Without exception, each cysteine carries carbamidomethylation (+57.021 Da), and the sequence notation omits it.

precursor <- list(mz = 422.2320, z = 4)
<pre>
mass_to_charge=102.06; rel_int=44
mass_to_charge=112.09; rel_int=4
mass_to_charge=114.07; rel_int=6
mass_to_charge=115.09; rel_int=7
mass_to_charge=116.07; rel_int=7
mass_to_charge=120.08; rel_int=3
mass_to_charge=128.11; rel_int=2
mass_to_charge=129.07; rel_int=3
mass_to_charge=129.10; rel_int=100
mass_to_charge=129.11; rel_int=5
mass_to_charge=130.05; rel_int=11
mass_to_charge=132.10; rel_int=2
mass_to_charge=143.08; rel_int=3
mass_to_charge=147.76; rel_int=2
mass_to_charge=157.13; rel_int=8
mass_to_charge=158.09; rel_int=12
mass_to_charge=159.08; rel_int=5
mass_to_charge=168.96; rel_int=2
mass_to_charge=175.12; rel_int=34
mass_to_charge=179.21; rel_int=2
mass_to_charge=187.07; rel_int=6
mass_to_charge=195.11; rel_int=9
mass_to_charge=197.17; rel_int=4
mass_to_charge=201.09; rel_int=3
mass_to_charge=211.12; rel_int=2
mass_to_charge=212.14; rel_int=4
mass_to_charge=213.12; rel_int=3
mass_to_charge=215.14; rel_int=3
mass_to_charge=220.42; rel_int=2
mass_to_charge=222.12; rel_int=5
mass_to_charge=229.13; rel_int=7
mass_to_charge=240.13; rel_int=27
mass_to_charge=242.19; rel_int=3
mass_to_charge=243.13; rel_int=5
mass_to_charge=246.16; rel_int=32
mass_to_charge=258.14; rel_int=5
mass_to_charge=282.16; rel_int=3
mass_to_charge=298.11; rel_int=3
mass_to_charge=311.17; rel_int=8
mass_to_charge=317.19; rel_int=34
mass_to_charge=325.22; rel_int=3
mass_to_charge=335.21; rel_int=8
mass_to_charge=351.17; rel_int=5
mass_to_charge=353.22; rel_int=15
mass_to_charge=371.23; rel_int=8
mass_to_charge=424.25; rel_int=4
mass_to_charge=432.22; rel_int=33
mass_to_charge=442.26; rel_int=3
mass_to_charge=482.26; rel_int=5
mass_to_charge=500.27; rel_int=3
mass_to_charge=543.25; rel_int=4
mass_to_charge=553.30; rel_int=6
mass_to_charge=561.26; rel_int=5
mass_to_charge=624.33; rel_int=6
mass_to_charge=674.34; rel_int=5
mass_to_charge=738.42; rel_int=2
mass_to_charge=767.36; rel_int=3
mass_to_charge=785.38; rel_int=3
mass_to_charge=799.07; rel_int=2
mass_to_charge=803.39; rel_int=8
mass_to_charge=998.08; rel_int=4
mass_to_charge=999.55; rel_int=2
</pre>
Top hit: EKIEAAIKELEDAAR
Certainty: very strong, 99%
Modified residues: none | Precursor error: -0.4 ppm | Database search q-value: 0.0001 | Measured neutral mass: 1684.899 Da | Order not shown by the fragments: E1-K2, A5-I7
Interpreted peaks:
a1	102.06
imm R-NH3	112.09
AA-CO internal	115.09
imm R	129.11
AA internal	143.08
y1-NH3	158.09
DA-CO internal	159.08
y1	175.12
DA internal	187.07
EA internal	201.09
IE-CO internal	215.14
y2-NH3	229.13
b2-H2O	240.13
KI internal	242.19
IE internal	243.13
y2	246.16
b2	258.14
y8 3+	311.17
y3	317.19
b3-H2O	353.22
b3	371.23
y4	432.22
b8 2+	442.26
b4-H2O	482.26
b4	500.27
y5-H2O	543.25
b5-H2O	553.30
y5	561.26
b6-H2O	624.33
y6	674.34
y7-H2O	785.38
y7	803.39

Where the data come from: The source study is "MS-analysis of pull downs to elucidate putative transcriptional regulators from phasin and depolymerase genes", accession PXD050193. organism=Cupriavidus necator H16. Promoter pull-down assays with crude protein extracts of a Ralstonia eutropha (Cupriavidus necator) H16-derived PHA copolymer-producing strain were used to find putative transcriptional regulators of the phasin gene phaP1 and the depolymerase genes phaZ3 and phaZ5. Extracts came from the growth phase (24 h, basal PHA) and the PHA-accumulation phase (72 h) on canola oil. Conditions of this sample: strain: Re2058/pCB113 (derived from H16); material: promoter pull-down eluate from crude protein extract; medium: mineral salts medium with canola oil and urea; treatment: promoter DNA pull-down. Proteins were subjected to digestion with trypsin. Instrument = Q Exactive HF. The software merged each recognised isotope cluster into one peak at charge 1.